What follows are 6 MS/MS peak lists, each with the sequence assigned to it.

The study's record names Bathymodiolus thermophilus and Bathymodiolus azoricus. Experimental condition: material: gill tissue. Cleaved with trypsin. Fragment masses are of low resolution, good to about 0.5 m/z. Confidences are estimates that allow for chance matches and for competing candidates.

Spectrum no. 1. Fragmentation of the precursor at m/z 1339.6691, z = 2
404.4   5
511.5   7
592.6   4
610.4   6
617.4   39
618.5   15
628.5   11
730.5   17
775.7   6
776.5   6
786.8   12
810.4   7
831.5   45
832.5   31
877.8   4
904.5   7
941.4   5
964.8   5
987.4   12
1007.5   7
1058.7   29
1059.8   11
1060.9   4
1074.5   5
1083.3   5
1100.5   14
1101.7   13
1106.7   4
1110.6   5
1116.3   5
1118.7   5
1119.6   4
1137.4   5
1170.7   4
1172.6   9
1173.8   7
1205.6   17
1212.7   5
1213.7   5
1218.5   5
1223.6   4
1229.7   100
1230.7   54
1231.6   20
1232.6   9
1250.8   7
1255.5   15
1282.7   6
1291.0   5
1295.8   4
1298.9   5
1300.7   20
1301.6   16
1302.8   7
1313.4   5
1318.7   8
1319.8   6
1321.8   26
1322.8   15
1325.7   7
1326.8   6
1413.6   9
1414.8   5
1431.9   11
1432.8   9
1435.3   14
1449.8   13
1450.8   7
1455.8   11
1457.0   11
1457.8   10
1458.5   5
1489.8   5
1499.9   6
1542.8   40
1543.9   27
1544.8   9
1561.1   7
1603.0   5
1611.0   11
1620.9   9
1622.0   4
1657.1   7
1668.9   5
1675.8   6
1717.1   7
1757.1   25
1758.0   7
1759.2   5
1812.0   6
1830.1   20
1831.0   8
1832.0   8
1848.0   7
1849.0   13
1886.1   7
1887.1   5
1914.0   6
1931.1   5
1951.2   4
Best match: ESGDGTVFETLSILGNNITIGGVDNR, 90%
PTMs: none
Assigned peaks:
y3 404.4
y6 617.4
y7 730.5
y8 831.5
y10 1058.7
y11 1172.6
y12 1229.7
y14 1455.8
y15 1542.8
y17 1757.1
y18 1886.1
b12 1223.6
b14 1449.8
b16 1620.9
b18 1848.0
y12-NH3 1212.7
y13-NH3 1325.7
b9-H2O 904.5
b11-H2O 1118.7
b12-H2O 1205.6
b13-H2O 1318.7
b14-H2O 1431.9
b18-H2O 1830.1
b19-H2O 1931.1
y6 isotope 618.5
y8 isotope 832.5
y10 isotope 1059.8
y12-NH3 isotope 1213.7
y12 isotope 1230.7
b13-H2O isotope 1319.8
y13-NH3 isotope 1326.8
b14-H2O isotope 1432.8
b14 isotope 1450.8
y14 isotope 1457.0
y15 isotope 1543.9
b16 isotope 1622.0
y17 isotope 1758.0
y18 isotope 1887.1

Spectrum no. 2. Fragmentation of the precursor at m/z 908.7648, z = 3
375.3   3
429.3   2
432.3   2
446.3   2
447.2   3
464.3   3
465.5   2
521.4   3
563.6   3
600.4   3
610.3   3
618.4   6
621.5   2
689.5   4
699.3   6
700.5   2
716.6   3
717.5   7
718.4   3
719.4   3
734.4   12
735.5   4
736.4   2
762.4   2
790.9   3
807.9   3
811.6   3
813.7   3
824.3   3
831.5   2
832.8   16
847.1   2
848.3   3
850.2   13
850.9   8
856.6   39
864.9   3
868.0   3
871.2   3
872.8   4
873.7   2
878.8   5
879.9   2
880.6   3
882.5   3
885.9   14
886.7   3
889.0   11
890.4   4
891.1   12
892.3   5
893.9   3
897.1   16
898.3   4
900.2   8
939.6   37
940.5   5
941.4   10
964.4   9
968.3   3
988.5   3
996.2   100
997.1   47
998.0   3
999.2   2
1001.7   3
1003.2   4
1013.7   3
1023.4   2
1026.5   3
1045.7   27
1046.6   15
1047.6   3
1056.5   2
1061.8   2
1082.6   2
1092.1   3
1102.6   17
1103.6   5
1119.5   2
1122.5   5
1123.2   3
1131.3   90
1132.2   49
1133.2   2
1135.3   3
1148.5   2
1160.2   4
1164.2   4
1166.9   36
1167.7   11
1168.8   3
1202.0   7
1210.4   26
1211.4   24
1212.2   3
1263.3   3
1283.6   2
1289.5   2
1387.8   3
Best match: ASFSAGNVITIDDTTATHQAEAASAM[+15.9949]K, 99%
PTMs: oxidation on M26
Assigned peaks:
y16++ 832.8
y17++ 889.0
y18++ 939.6
y19++ 996.2
y20++ 1045.7
y21++ 1102.6
y22++ 1131.3
y23++ 1166.9
y24++ 1210.4
y25+++ 856.6
b5 464.3
b8 734.4
b8 isotope 735.5

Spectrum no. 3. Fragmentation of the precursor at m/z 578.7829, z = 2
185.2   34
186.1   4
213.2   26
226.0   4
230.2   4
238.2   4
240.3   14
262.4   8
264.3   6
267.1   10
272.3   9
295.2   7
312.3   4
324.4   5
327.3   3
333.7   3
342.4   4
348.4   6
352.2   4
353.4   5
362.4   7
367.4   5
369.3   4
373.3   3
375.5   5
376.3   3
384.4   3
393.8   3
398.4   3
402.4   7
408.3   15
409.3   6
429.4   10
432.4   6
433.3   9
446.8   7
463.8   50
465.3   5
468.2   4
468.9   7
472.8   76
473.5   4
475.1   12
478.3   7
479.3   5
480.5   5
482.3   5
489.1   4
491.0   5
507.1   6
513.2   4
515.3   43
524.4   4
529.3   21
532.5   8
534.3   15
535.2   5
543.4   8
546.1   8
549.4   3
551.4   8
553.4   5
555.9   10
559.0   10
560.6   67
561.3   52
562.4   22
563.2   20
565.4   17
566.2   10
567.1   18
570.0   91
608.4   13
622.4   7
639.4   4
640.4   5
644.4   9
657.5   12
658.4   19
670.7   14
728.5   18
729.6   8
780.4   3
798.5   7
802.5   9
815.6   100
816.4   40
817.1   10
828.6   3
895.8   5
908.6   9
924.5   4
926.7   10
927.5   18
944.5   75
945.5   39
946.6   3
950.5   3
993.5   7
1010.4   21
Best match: VIESASGNHDK, 99%
PTMs: none
Assigned peaks:
y2 262.4
y4 513.2
y6 657.5
y7 728.5
y8 815.6
y8++ 408.3
y9 944.5
y9++ 472.8
y10++ 529.3
b2 213.2
b3 342.4
b4 429.4
b7 644.4
b10 1010.4
y5-NH3 553.4
y6-H2O 639.4
y6-NH3 640.4
y8-NH3 798.5
y9-NH3 927.5
b5-H2O 482.3
b10-NH3 993.5
a2 185.2
p-H2O++ 570.0
y7 isotope 729.6
y8 isotope 816.4
y9 isotope 945.5

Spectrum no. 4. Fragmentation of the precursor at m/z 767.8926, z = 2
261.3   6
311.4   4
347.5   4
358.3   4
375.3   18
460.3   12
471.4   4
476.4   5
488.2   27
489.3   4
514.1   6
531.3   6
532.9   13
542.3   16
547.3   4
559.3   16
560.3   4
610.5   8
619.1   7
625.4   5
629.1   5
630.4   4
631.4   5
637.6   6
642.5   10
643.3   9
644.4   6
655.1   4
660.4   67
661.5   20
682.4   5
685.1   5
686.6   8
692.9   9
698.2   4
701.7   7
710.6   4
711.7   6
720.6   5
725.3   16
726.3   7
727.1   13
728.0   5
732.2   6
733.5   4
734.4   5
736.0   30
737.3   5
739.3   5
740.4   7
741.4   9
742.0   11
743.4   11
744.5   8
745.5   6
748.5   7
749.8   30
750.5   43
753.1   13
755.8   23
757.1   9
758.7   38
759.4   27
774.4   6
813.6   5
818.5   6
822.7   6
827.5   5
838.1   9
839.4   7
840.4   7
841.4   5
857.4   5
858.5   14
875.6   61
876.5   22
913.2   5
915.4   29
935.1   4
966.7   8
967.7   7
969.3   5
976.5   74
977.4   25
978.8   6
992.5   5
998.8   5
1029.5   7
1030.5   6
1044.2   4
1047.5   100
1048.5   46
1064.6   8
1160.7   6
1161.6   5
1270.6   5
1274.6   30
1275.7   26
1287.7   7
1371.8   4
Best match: LM[+15.9949]NLATTNPSEVTK, 99%
PTMs: oxidation on M2
Assigned peaks:
y4 476.4
y7 774.4
y8 875.6
y9 976.5
y10 1047.5
y11 1160.7
y12 1274.6
b2 261.3
b3 375.3
b4 488.2
b5 559.3
b12 1287.7
y10-H2O 1029.5
b3-NH3 358.3
b4-NH3 471.4
b5-NH3 542.3
b7-H2O 743.4
b12-NH3 1270.6
a4 460.3
a5 531.3
a7 733.5
b6-H2O or y6-H2O 642.5
y6 or b6 660.4
y8-NH3 or b8-NH3 858.5
p-H2O++ 758.7
b4 isotope 489.3
b5 isotope 560.3
y8 isotope 876.5
y9 isotope 977.4
y10 isotope 1048.5
y11 isotope 1161.6
y12 isotope 1275.7

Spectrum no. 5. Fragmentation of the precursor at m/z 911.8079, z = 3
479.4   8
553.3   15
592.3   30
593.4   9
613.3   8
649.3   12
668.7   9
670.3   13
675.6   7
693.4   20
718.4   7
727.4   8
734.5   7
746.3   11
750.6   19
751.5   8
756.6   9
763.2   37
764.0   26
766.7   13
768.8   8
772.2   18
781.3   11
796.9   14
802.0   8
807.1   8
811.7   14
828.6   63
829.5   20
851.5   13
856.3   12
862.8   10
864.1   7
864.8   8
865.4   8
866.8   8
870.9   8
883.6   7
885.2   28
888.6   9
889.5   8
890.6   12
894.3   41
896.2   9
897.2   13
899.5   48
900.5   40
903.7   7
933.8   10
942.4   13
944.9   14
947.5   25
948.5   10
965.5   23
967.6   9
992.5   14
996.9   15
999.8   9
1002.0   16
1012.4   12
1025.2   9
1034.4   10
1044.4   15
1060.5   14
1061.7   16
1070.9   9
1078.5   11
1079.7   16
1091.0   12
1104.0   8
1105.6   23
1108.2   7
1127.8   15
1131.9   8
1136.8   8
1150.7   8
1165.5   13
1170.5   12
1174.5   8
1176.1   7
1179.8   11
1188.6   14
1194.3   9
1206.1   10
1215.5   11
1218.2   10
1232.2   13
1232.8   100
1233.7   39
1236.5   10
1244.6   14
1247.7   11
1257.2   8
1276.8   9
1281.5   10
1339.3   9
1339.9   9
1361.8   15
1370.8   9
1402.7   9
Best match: LGSTGNVLSIQNATWIIGGTGTESAGTK, 90%
PTMs: none
Assigned peaks:
y6 592.3
y7 693.4
y9 851.5
y11 965.5
y12 1078.5
b15++ 772.2
b16++ 828.6
b17++ 885.2
b20++ 992.5
y11-H2O 947.5
y12-H2O 1060.5
y23-H2O++ 1150.7
b15-H2O++ 763.2
y6 isotope 593.4

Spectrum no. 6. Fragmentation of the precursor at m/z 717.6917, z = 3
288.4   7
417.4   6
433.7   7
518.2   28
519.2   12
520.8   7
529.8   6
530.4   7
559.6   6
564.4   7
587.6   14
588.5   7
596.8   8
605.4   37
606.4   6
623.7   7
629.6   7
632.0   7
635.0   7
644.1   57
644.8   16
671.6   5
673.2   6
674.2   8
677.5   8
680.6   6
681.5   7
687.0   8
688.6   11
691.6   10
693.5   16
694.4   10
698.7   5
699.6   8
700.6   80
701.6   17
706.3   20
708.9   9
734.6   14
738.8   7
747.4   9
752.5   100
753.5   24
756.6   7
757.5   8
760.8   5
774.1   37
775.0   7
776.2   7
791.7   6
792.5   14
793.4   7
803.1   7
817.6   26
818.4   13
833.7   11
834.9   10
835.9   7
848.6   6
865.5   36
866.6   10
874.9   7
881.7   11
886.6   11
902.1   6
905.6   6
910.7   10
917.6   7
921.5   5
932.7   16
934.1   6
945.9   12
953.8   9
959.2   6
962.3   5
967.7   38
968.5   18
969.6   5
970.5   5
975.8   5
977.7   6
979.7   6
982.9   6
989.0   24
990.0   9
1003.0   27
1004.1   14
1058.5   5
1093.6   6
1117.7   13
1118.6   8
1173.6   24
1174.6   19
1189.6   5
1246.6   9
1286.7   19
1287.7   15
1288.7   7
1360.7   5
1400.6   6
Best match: MEAAQILETADIIFSDNAAK, 99%
PTMs: none
Assigned peaks:
y6 605.4
y7 752.5
y8 865.5
y10 1093.6
y17++ 910.7
y18++ 945.9
b7 757.5
b8 886.6
b10 1058.5
b10++ 529.8
b11 1173.6
b11++ 587.6
b12 1286.7
b12++ 644.1
b13++ 700.6
b14++ 774.1
b15++ 817.6
b18++ 967.7
b19++ 1003.0
b13-H2O++ 691.6
y6 isotope 606.4
y7 isotope 753.5
y8 isotope 866.6
b11 isotope 1174.6
b12 isotope 1287.7